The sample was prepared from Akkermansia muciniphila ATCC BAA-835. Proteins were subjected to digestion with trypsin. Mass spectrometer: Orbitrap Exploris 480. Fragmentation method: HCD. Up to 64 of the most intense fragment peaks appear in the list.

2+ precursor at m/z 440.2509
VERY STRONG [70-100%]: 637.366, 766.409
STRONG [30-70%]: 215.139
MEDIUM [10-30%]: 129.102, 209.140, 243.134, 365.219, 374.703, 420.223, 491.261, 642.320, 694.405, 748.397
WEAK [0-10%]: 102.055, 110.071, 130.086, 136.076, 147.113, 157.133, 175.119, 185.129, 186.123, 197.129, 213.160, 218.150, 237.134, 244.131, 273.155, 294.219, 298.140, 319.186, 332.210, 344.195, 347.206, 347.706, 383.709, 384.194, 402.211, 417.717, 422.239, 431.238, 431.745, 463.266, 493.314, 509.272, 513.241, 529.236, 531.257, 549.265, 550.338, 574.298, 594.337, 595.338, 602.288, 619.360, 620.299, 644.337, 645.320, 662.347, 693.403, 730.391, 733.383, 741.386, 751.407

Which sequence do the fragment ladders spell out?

The precursor appears at m/z 440.2509 with charge 2+; its neutral mass is 878.487 Da.

The y series is read from the C-terminus and starts from water plus a proton (19.018):
y1 147.113: +128.095 = K
y2 218.150: +71.037 = A
y3 365.219: +147.069 = F
y4 493.314: +128.095 = K
y5 550.338: +57.024 = G
y6 637.366: +87.028 = S
y7 766.409: +129.043 = E
From: last y ion; to: whole peptide (MH+); difference: 113.09 = L/I

From the N-terminus, the b series, with one proton (1.007) as its origin:
b2 243.134: +242.127 = maybe E + L/I, or K + N; order not shown
b(n) 662.347: +419.213 = a gap (residues unknown)
b(n) 733.383: +71.036 = A
Last b ion to MH+ minus water: 128.10 = K

The sequence assigned to this spectrum is IESGKFAK, and its computed mass is 878.486 Da. Note that the steps do not separate L from I.

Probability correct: 99%
Labelled peaks:
  147.113 y1
  218.150 y2
  365.219 y3
  493.314 y4
  550.338 y5
  637.366 y6
  319.186 y6++
  766.409 y7
  383.709 y7++
  243.134 b2
  662.347 b6
  733.383 b7
  129.102 y1-H2O
  130.086 y1-NH3
  347.206 y3-H2O
  619.360 y6-H2O
  748.397 y7-H2O
  374.703 y7-H2O++
  644.337 b6-H2O
  645.320 b6-NH3
  215.139 a2
  186.123 int GK
  273.155 int SGK
  420.223 int SGKF
  102.055 Imm-E